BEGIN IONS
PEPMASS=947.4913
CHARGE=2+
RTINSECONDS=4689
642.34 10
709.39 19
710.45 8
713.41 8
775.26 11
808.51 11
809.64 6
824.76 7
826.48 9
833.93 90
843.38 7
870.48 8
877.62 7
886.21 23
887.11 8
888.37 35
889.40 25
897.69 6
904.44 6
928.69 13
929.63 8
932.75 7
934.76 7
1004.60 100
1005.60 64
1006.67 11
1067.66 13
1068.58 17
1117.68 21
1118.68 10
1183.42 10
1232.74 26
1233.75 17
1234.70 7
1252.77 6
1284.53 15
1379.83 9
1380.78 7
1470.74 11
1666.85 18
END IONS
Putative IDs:
1. NIPVWSEIELAYNFAK, fairly confident
Modifications: none
Theoretical neutral mass: 1892.9672 Da
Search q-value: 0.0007
Organism: Butyrivibrio fibrisolvens
Neutral mass: 1892.968 Da
Peak labels:
642.34  y5
713.41  y6
808.51  b7-H2O or y7-H2O
826.48  y7 or b7
833.93  y14^2
1068.58  y9 or b9
1252.77  b11
1284.53  y11
1470.74  y12
1666.85  y14

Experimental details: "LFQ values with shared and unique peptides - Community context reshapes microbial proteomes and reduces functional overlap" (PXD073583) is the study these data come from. Conditions of this sample: medium: YCFA medium. Proteolysis was carried out with trypsin. Method used for fragmentation: CID. Low-resolution MS/MS; allow 0.5 m/z on fragment masses.